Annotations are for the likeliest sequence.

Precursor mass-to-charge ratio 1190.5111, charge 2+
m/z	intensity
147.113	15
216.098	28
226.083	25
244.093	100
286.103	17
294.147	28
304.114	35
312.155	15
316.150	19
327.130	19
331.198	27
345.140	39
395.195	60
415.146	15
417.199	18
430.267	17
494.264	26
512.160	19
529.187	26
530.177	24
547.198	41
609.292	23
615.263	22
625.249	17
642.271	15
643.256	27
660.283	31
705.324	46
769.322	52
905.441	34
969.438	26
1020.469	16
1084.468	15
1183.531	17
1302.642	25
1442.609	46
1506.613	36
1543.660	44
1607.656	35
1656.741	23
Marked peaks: {"y_1": 147.113, "y_2": 294.147, "y_3": 395.195, "y_4": 494.264, "y_5": 609.292, "y_6": 769.322, "y_8": 969.438, "y_9": 1084.468, "y_13": 1506.613, "y_14": 1607.656, "b_2": 244.093, "b_3": 345.140, "b_5": 547.198, "b_6": 660.283, "y_3-CH4SO": 331.198, "y_4-CH4SO": 430.267, "y_6-CH4SO": 705.324, "y_8-CH4SO": 905.441, "y_9-CH4SO": 1020.469, "y_10-CH4SO": 1183.531, "y_10-H2O++": 615.263, "y_13-CH4SO": 1442.609, "y_14-CH4SO": 1543.660, "y_15-CH4SO": 1656.741, "b_2-H2O": 226.083, "b_3-H2O": 327.130, "b_4-NH3": 415.146, "b_5-H2O": 529.187, "b_5-NH3": 530.177, "b_6-H2O": 642.271, "b_6-NH3": 643.256, "a_2": 216.098, "int(TSD-H2O)": 286.103, "int(TSD)": 304.114, "int(SDL)": 316.150, "int(TSDL)": 417.199}
Proposed sequence: NETSDLLTGSDYDSIC(cam)DVTM(ox)K 99%
PTMs: carbamidomethylation on C16 and oxidation on M20; Elemental formula: C96H154N24O42S2; Theoretical neutral mass: 2379.0094 Da; Matched intensity: 94%; Cleavages seen: 14 of 20

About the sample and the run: Organisms in this study: Spodoptera frugiperda and Trichoplusia ni. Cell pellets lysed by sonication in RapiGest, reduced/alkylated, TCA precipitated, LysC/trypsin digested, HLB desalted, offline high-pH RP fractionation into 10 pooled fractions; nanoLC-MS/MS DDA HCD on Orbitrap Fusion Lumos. Digestion enzyme: trypsin. Note that fragments of known charge are reported as if singly charged.